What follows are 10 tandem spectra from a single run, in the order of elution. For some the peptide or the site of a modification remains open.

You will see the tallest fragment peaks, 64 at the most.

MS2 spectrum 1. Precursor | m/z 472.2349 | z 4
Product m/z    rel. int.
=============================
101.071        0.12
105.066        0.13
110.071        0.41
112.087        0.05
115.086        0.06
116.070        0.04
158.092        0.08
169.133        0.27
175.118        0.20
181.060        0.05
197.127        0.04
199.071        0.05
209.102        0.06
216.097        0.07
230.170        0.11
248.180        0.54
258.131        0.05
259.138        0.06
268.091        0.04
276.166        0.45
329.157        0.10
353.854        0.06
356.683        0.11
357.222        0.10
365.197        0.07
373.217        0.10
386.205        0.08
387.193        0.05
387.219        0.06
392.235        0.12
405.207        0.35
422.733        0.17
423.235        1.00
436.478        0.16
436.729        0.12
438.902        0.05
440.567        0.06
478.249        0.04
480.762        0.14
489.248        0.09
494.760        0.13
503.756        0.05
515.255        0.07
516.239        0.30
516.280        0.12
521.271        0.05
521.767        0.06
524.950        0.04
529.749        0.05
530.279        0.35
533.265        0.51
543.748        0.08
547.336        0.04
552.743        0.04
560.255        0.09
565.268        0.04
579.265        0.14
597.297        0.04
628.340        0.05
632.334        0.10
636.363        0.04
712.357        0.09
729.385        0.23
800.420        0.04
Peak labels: y1 at 175.118, y2 at 276.166, y3 at 405.207, y4 at 533.265, y5 at 632.334, y6 at 729.385, y6++ at 365.197, y7 at 800.420, b7++ at 543.748, b8++ at 579.265, y1-NH3 at 158.092, y2-NH3 at 259.138, y3-H2O at 387.193, y4-H2O at 515.255, y4-NH3 at 516.239, y4-H2O++ at 258.131, y6-NH3 at 712.357, y6-NH3++ at 356.683, b7-H3PO4++ at 494.760, b8-H3PO4++ at 530.279, b10-H3PO4++ at 628.340, internal PV-CO at 169.133, internal PV at 197.127, internal HA at 209.102, internal QS at 216.097, Q immonium at 101.071, H immonium at 110.071, R-NH3 immonium at 112.087, whole tag at 230.170
Candidate sequences:
#1 (+229.16)-S(+79.97)QSLSHHAPVQETR [possible, 40%]
#2 (+229.16)-SQS(+79.97)LSHHAPVQETR [unlikely, 30%]
#3 (+229.16)-SQSLS(+79.97)HHAPVQETR [unlikely, 25%]

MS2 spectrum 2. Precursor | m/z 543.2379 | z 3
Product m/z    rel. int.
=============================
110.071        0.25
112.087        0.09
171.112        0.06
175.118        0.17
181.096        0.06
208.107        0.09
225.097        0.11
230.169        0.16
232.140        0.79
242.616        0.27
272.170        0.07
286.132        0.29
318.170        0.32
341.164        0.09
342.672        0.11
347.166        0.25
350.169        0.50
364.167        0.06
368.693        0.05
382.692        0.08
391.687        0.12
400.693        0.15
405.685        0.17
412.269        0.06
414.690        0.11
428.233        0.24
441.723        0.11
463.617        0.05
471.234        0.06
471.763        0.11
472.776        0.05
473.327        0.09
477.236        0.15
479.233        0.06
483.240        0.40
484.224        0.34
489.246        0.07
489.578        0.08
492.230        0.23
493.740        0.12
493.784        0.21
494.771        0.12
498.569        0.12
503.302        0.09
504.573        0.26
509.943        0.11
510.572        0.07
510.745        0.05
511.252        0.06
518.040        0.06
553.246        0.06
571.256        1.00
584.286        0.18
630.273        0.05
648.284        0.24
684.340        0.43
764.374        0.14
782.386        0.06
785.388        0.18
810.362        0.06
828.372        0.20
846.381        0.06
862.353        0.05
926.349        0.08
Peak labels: y1 at 175.118, y2 at 232.140, y3 at 347.166, y4 at 484.224, y4++ at 242.616, y5 at 571.256, y5++ at 286.132, y6 at 684.340, y6++ at 342.672, y7 at 785.388, y8++ at 441.723, b2 at 492.230, y5-H2O at 553.246, b2-CH4SO at 428.233, b4-H3PO4 at 648.284, b6-H3PO4 at 846.381, b6-H2O at 926.349, precursor-H3PO4+++ at 510.572, internal SH at 225.097, H immonium at 110.071, R-NH3 immonium at 112.087, whole tag at 230.169
Candidate sequences:
#1 (+229.16)-M(+15.99)DSS(+79.97)PTLSHDGR [likely, 70%]
#2 (+229.16)-M(+15.99)DS(+79.97)SPTLSHDGR [unlikely, 30%]

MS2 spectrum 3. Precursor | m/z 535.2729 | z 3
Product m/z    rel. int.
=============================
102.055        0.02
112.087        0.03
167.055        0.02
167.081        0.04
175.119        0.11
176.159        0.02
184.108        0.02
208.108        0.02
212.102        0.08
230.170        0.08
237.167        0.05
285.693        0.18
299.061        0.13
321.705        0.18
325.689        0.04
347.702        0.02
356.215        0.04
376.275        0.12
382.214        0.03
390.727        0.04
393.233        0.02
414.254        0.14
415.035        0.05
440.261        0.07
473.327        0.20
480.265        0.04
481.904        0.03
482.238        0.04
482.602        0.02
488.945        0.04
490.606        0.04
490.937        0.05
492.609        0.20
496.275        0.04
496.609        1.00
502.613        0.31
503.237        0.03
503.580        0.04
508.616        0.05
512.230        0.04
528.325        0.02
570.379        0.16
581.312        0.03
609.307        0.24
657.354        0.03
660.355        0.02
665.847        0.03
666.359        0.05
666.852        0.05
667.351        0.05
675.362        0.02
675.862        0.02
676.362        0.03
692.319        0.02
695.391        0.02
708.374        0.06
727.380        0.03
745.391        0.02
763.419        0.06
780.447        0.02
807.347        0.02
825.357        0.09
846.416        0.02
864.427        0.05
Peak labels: y1 at 175.119, y5++ at 321.705, b1 at 393.233, b2 at 480.265, b3 at 609.307, b4 at 708.374, y4-NH3 at 528.325, y6-H3PO4++ at 356.215, b6-H3PO4 at 864.427, b10-H3PO4++ at 666.359, a3 at 581.312, precursor-H3PO4+++ at 502.613, E immonium at 102.055, R-NH3 immonium at 112.087, whole tag at 230.170
Candidate sequences:
#1 (+229.16)-YSEVSS(+79.97)PTLRR [confident, 98%]
Monoisotopic mass: 1602.7970 Da
Explained intensity: 26%
Residues the ladder does not order: S5-S6, P7-R10

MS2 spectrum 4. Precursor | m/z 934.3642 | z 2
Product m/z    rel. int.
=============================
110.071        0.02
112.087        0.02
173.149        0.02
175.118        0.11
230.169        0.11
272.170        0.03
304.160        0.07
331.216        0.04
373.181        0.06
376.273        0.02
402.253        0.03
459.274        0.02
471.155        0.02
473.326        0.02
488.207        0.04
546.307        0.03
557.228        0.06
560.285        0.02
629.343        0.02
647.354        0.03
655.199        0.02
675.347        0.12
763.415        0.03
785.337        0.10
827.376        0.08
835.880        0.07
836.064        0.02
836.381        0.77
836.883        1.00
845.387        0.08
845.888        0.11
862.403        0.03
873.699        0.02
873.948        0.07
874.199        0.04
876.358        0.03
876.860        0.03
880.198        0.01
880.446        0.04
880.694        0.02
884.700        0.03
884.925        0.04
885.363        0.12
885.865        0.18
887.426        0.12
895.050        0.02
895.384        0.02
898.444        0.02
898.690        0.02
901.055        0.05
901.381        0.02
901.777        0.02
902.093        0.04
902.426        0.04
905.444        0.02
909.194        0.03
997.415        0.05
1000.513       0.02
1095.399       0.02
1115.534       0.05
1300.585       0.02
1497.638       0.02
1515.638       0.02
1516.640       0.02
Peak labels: y1 at 175.118, y2 at 304.160, y3 at 471.155, b1 at 331.216, b2 at 402.253, b3 at 459.274, b4 at 546.307, b5 at 675.347, b7 at 887.426, b8 at 1000.513, b9 at 1115.534, y3-H3PO4 at 373.181, y4-H3PO4 at 488.207, y5-H3PO4 at 655.199, y9-H3PO4 at 1095.399, a5 at 647.354, precursor-H3PO4++ at 885.363, R-NH3 immonium at 112.087, whole tag at 230.169, precursor-H3PO4++ 13C at 885.865
Candidate sequences:
#1 (+229.16)-TAGSEPDLDS(+79.97)DS(+79.97)ER [confident, 99%]
Monoisotopic mass: 1866.7125 Da
Explained intensity: 27%
Residues the ladder does not order: P6-D7, S10-D11

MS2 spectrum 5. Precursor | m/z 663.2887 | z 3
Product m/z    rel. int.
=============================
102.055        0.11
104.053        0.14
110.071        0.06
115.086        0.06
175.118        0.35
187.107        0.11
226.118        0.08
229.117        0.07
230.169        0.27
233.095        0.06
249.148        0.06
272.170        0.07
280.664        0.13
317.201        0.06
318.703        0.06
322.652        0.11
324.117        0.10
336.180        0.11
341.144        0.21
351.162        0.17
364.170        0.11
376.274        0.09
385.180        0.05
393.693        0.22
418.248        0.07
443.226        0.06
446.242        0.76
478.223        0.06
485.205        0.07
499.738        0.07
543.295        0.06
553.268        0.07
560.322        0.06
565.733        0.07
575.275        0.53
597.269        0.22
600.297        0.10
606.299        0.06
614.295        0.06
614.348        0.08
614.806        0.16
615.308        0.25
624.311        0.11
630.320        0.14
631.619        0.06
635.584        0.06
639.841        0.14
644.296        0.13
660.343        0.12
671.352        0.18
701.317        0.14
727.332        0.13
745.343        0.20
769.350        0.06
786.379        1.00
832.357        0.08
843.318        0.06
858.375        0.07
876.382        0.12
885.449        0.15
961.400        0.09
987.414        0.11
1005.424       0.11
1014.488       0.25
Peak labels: y1 at 175.118, y4 at 478.223, y5 at 575.275, y7 at 843.318, b1 at 317.201, b2 at 446.242, b3 at 543.295, b4 at 671.352, b5 at 786.379, b6 at 885.449, b7 at 1014.488, y6-H3PO4 at 644.296, y6-H3PO4++ at 322.652, y7-H3PO4 at 745.343, y8-H3PO4 at 876.382, y9-H3PO4 at 1005.424, b5-NH3 at 769.350, a2 at 418.248, internal PQ at 226.118, internal VE at 229.117, internal MT at 233.095, internal PQD at 341.144, E immonium at 102.055, M immonium at 104.053, whole tag at 230.169
Candidate sequences:
#1 (+229.16)-SEPQDVEMTS(+79.97)PSTDR [confident, 99%]
Monoisotopic mass: 1986.8445 Da
Explained intensity: 57%
Residues the ladder does not order: T9-S10, S12-D14

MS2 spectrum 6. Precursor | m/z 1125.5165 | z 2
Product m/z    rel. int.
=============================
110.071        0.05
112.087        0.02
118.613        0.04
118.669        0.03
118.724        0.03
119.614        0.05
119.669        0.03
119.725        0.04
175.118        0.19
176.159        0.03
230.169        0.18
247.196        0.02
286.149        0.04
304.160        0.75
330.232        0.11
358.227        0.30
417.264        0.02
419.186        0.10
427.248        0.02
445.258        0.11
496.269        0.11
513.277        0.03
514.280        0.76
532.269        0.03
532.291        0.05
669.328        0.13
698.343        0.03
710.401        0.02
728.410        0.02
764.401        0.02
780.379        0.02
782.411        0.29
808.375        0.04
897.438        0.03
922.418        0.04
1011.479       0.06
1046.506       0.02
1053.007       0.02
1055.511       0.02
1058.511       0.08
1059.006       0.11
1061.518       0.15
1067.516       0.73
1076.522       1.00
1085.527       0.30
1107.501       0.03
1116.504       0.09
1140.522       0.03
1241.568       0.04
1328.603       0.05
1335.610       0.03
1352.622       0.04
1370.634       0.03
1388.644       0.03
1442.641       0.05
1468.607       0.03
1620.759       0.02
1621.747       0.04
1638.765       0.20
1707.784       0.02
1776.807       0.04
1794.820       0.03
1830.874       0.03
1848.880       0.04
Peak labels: y1 at 175.118, y2 at 304.160, y3 at 419.186, y4 at 532.269, y5 at 669.328, y6 at 782.411, y7 at 897.438, y8 at 1011.479, y9 at 1140.522, y10 at 1241.568, y11 at 1328.603, y12 at 1442.641, y14 at 1638.765, b1 at 358.227, b2 at 445.258, b5 at 808.375, b6 at 922.418, b11 at 1468.607, y2-H2O at 286.149, y6-H2O at 764.401, y14-NH3 at 1621.747, y15-H3PO4 at 1707.784, y16-H3PO4 at 1794.820, b2-H2O at 427.248, b3-H3PO4 at 514.280, b5-H3PO4 at 710.401, b11-H3PO4 at 1370.634, b13-H3PO4 at 1620.759, b15-H3PO4 at 1848.880, a1 at 330.232, a2 at 417.264, a5 at 780.379, precursor-H3PO4++ at 1076.522, precursor-H2O++ at 1116.504, H immonium at 110.071, R-NH3 immonium at 112.087, whole tag at 230.169
Candidate sequences:
#1 (+229.16)-QSS(+79.97)PVNSTENDIHIDER [confident, 99%]
Monoisotopic mass: 2249.0164 Da
Explained intensity: 70%
Residues the ladder does not order: P4-V5

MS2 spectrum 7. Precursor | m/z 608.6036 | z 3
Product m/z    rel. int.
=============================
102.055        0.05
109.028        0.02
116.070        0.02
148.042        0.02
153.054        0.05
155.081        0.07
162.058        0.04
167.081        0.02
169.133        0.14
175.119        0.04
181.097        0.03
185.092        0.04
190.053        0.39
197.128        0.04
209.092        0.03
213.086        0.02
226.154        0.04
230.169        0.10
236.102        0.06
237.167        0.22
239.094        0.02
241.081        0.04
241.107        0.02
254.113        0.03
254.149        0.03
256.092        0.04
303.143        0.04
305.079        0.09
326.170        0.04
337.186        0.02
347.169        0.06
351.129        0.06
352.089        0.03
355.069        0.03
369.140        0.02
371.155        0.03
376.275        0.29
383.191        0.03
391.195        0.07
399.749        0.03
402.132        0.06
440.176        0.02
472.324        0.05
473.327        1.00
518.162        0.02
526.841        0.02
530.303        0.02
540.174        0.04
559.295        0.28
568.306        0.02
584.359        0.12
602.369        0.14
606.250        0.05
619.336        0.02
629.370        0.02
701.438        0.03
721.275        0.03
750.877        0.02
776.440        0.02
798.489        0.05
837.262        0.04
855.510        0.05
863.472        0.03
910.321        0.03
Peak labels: y1 at 376.275, y2 at 473.327, y2++ at 237.167, y3 at 602.369, y4 at 701.438, y5 at 798.489, y5++ at 399.749, y6 at 855.510, b1 at 190.053, b2 at 305.079, b3 at 402.132, y3-H2O at 584.359, y10-H3PO4++ at 619.336, b2-CH4SO at 241.081, a1 at 162.058, internal GP at 155.081, internal PS-H2O at 167.081, internal PV-CO at 169.133, internal PS at 185.092, internal PV at 197.128, internal DP at 213.086, internal GPV at 254.149, internal PVE at 326.170, internal PSS(+79.97) at 352.089, internal PSEG at 371.155, internal EGPV at 383.191, E immonium at 102.055, whole tag at 230.169
Candidate sequences:
#1 (+42.01)-M(+15.99)DPSS(+79.97)PSEGPVEPK(+229.16) [likely, 80%]
#2 (+42.01)-M(+15.99)DPSSPS(+79.97)EGPVEPK(+229.16) [unlikely, 15%]

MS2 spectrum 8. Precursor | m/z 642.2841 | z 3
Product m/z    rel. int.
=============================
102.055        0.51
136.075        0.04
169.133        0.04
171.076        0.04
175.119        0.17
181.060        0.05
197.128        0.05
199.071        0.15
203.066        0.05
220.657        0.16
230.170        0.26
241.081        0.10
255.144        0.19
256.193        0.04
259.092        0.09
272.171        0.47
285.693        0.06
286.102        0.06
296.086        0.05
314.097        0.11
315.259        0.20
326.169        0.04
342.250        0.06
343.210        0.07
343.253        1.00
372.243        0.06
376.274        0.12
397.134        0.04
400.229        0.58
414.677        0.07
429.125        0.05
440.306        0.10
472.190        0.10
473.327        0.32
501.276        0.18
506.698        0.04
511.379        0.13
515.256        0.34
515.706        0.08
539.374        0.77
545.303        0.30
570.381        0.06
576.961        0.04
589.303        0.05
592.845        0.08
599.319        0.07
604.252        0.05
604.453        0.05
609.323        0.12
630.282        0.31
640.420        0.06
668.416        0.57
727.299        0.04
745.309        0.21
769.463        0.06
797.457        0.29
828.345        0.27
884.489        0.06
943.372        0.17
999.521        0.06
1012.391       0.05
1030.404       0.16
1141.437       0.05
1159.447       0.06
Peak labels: y1 at 175.119, y2 at 272.171, y3 at 343.210, y4 at 400.229, y5 at 515.256, y6 at 630.282, y7 at 745.309, b1 at 343.253, b2 at 440.306, b3 at 539.374, b4 at 668.416, b5 at 797.457, b6 at 884.489, b7 at 999.521, y2-NH3 at 255.144, y7-H2O at 727.299, y8-H3PO4 at 828.345, y8-H3PO4++ at 414.677, y9-H3PO4 at 943.372, y9-H3PO4++ at 472.190, y10-H3PO4 at 1030.404, y10-H3PO4++ at 515.706, y11-H3PO4 at 1159.447, a1 at 315.259, a3 at 511.379, a4 at 640.420, a5 at 769.463, internal PV-CO at 169.133, internal PV at 197.128, internal SD at 203.066, internal EE-H2O at 241.081, internal EE at 259.092, internal PVE at 326.169, E immonium at 102.055, whole tag at 230.170
Candidate sequences:
#1 (+229.16)-IPVEESDT(+79.97)DDDGAPR [confident, 99%]
Monoisotopic mass: 1923.8302 Da
Explained intensity: 75%
Residues the ladder does not order: none

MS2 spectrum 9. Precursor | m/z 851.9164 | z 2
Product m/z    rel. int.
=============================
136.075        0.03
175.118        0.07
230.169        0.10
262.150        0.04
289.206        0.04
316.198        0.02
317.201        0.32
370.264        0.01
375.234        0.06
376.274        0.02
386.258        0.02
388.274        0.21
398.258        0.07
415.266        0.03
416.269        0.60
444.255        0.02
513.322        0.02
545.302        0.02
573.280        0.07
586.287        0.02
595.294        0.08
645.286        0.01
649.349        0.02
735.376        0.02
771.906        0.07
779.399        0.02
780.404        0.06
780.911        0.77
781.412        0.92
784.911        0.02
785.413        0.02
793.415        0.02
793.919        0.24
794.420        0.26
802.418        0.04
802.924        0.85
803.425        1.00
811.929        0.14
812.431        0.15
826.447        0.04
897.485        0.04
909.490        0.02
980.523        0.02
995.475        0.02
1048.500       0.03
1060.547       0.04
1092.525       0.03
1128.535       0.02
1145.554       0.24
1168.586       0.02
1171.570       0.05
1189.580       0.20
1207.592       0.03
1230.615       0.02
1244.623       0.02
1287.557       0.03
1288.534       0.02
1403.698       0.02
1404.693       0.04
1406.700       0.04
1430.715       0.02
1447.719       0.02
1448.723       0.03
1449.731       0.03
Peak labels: y1 at 175.118, y2 at 262.150, y3 at 375.234, y11 at 1287.557, b1 at 317.201, b2 at 416.269, b3 at 513.322, b6 at 826.447, b7 at 897.485, b8 at 1060.547, y4-H3PO4 at 444.255, y5-H3PO4 at 545.302, y7-H3PO4 at 779.399, y9-H3PO4 at 995.475, y10-H3PO4 at 1092.525, y11-H3PO4 at 1189.580, y11-H3PO4++ at 595.294, b2-H2O at 398.258, b10-H3PO4 at 1230.615, a1 at 289.206, a2 at 388.274, precursor-H3PO4++ at 802.924, internal PPSEAY at 645.286, Y immonium at 136.075, whole tag at 230.169, precursor-H3PO4++ 13C at 803.425
Candidate sequences:
#1 (+229.16)-SVPPSEAYTS(+79.97)LSR [probable, 95%]
#2 (+229.16)-SVPPSEAYT(+79.97)SLSR [unlikely, 5%]
Monoisotopic mass: 1701.8178 Da
Explained intensity: 53%
Residues the ladder does not order: P4-E6, T9-S10

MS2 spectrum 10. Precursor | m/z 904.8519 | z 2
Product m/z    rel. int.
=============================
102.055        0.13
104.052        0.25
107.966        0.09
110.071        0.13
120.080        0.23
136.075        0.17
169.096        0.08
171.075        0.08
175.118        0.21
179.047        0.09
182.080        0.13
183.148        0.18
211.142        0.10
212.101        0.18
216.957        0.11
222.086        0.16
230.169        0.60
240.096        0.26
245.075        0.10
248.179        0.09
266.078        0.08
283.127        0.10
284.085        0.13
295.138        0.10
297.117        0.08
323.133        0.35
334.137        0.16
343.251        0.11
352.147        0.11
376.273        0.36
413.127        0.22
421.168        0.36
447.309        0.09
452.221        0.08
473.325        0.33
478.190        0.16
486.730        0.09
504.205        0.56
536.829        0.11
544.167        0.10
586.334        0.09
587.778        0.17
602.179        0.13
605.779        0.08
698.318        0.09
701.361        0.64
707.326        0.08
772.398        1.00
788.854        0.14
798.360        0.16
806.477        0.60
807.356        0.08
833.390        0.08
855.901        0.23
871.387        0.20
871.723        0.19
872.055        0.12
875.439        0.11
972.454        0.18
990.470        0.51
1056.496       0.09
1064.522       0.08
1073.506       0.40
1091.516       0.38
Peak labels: y1 at 182.080, y2 at 283.127, b1 at 343.251, b3 at 586.334, b4 at 701.361, b5 at 772.398, b7 at 990.470, b8 at 1091.516, y3-H3PO4 at 352.147, b7-H2O at 972.454, b8-H2O at 1073.506, E immonium at 102.055, M immonium at 104.052, Y immonium at 136.075, whole tag at 230.169
Candidate sequences:
#1 (+229.16)-LNEDAMSTTS(+79.97)S(+79.97)TY [possible, 40%]
#2 (+229.16)-LNEDAMSTT(+79.97)SS(+79.97)TY [unlikely, 15%]
#3 (+229.16)-LNEDAMSTT(+79.97)S(+79.97)STY [unlikely, 10%]
#4 (+229.16)-LNEDAMS(+79.97)TTSS(+79.97)TY [unlikely, 10%]
#5 none of these [unlikely, 25%]

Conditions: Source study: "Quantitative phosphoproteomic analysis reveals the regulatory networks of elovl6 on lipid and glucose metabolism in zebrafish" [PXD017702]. The sample originates from Danio rerio. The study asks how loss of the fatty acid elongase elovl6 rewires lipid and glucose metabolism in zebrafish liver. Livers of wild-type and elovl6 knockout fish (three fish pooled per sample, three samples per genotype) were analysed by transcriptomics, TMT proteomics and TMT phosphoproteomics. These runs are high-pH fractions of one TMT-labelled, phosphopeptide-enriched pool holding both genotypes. Conditions of this sample: material: liver; extract: IMAC phosphopeptide enrichment; tmt mix: wild type and elovl6 knockout livers. The proteins had been digested by trypsin. Spectra from Q Exactive Plus, fragmentation method HCD.